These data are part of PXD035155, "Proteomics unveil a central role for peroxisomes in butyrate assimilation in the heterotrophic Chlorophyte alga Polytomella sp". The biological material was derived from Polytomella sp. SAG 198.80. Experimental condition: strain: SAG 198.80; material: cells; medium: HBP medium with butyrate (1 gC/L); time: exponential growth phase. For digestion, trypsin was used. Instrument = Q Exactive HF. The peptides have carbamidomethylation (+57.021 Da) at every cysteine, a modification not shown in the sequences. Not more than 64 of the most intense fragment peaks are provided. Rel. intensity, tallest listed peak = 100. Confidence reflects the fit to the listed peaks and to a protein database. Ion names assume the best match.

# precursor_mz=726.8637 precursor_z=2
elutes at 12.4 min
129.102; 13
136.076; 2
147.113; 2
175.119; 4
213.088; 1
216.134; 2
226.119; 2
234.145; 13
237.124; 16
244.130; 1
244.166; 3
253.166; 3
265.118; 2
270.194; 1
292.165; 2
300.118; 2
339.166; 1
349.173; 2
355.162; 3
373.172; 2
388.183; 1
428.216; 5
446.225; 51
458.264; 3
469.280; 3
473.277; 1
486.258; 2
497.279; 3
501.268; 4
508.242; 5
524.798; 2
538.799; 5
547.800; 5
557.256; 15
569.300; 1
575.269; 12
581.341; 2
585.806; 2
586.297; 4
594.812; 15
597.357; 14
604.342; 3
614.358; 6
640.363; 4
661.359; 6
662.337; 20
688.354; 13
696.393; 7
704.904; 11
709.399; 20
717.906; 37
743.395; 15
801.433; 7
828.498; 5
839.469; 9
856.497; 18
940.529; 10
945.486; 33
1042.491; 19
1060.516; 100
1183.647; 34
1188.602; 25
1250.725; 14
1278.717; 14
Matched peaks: 147.113 = y1, 234.145 = y2, 349.173 = y3, 446.225 = y4, 575.269 = y5, 688.354 = y6, 801.433 = y7, 945.486 = y9, 1060.516 = y10, 1188.602 = y11, 594.812 = y11 2+, 265.118 = b2, 508.242 = b4, 129.102 = y1-H2O, 216.134 = y2-H2O, 428.216 = y4-H2O, 557.256 = y5-H2O, 1042.491 = y10-H2O, 585.806 = y11-H2O 2+, 586.297 = y11-NH3 2+, 237.124 = a2, 213.088 = PD internal, 244.130 = KN[+0.9840] internal, 292.165 = YK internal, 300.118 = PDS internal, 373.172 = N[+0.9840]GSI internal, 388.183 = KN[+0.9840]GS internal, 136.076 = immonium Y
Sequences that fit:
  TYKN[+0.9840]GSIIEPDSK, 0.99
PTMs: deamidation on N4; Precursor error: -1.1 ppm; Share of listed intensity explained: 56%; Source protein: Citrate synthase (PPAR00522_LOCUS15355, A0A6U0X887); Location: 222-234; Order taken from the database: T1-Y2, G5-S6